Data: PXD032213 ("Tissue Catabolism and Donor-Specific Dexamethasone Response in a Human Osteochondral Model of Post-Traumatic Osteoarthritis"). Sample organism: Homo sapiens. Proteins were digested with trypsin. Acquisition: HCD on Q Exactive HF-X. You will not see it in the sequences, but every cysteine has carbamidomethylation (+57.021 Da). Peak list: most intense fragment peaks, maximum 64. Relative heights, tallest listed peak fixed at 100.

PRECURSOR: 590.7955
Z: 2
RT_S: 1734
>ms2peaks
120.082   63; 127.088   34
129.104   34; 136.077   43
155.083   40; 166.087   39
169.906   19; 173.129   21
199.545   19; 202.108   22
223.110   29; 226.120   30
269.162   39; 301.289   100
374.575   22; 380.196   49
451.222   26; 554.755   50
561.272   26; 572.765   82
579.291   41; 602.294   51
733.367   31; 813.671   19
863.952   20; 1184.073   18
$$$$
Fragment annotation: 166.087 is y1 | 223.110 is y2 | 602.294 is y6 | 155.083 is b2 | 380.196 is b5 | 579.291 is b8 | 733.367 is b10 | 561.272 is b8-H2O | 127.088 is a2 | 226.120 is int(PQ) | 120.082 is imm(F)
Top candidate: GPPGAAGAPGPQGF - confident
Modifications: none | Precursor mass error: +7.8 ppm | Share of listed intensity explained: 45% | Bond coverage: 6 of 13 | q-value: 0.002 | From protein: Collagen alpha-2(I) chain (COL1A2, P08123) | Cleavage: one end was not made by the enzyme | Stretches of unproven order: G1-P2, P3-A5, A6-A8, P9-G10, P11-Q12